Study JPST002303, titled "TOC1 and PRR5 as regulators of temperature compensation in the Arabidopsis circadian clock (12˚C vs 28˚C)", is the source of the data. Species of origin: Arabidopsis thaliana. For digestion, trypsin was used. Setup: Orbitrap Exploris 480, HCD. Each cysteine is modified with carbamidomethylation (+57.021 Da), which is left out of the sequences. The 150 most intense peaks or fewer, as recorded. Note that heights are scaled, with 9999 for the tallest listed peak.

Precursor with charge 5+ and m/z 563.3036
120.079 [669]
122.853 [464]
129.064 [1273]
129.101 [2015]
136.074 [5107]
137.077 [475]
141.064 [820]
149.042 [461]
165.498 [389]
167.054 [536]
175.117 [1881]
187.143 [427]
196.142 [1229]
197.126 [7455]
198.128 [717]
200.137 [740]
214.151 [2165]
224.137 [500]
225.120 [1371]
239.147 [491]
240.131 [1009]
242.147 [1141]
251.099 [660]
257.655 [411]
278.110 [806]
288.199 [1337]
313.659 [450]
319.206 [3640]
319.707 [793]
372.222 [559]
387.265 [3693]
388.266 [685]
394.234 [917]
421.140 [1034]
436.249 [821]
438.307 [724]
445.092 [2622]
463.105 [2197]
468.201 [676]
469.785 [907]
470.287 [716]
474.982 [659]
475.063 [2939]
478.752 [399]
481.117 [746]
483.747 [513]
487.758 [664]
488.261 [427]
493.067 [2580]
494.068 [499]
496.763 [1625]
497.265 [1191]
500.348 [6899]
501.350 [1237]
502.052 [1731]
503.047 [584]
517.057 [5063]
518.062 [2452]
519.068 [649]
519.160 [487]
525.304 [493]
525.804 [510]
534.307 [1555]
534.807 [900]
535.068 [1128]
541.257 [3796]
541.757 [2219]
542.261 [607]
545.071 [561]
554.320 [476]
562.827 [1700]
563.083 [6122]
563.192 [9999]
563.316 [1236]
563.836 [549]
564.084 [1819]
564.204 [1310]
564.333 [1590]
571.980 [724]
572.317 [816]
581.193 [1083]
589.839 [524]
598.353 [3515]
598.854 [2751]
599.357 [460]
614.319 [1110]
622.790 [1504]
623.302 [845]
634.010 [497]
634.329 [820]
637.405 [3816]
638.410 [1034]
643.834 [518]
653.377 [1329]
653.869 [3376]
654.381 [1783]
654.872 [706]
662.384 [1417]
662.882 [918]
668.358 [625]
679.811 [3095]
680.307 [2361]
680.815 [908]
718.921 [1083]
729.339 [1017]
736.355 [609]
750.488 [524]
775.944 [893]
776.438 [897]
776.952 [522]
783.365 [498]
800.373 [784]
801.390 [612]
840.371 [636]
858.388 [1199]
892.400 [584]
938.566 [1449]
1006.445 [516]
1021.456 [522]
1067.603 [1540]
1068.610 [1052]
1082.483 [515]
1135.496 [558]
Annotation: 175.12 = y1 +R, 288.20 = y2 +L, 387.27 = y3 +V, 500.35 = y4 +L, 637.41 = y5 +H, 319.21 = y5^2, 750.49 = y6 +L, 938.57 = y8 +ST, 469.79 = y8^2, 1067.60 = y9 +E, 534.31 = y9^2, 598.35 = y10^2 +K, 662.38 = y11^2 +Q, 718.92 = y12^2 +I, 775.94 = y13^2 +N, 571.98 = y14^3 +Y, 634.01 = y16^3 +AD, 242.15 = b2 +QL, 800.37 = b7, 525.30 = y9-18^2, 589.84 = y10-17^2, 653.38 = y11-18^2, 653.87 = y11-17^2, 224.14 = b2-18, 225.12 = b2-17, 468.20 = b4-18, 483.75 = b9-18^2, 541.26 = b10-18^2, 622.79 = b11-18^2, 679.81 = b12-18^2, 736.36 = b13-18^2, 214.15 = a2, 278.11 = int(YN), 136.07 = immonium Y, 137.08 = immonium Y 13C, 319.71 = y5^2 13C, 388.27 = y3 13C, 470.29 = y8^2 13C, 501.35 = y4 13C, 525.80 = y9-18^2 13C, 534.81 = y9^2 13C, 541.76 = b10-18^2 13C, 542.26 = b10-18^2 13C2, 572.32 = y14^3 13C, 598.85 = y10^2 13C, 599.36 = y10^2 13C2, 638.41 = y5 13C, 662.88 = y11^2 13C, 680.31 = b12-18^2 13C, 680.82 = b12-18^2 13C2, 1068.61 = y9 13C
ID: QLEDGRTLADYNIQKESTLHLVLR
ID confidence: 50%
Alternatives: QLEDGRTLADYNIQKESTLHLVIR (confidence 50%)
The sequence fits with Ile and with Leu.
Neutral mass: 2811.482 Da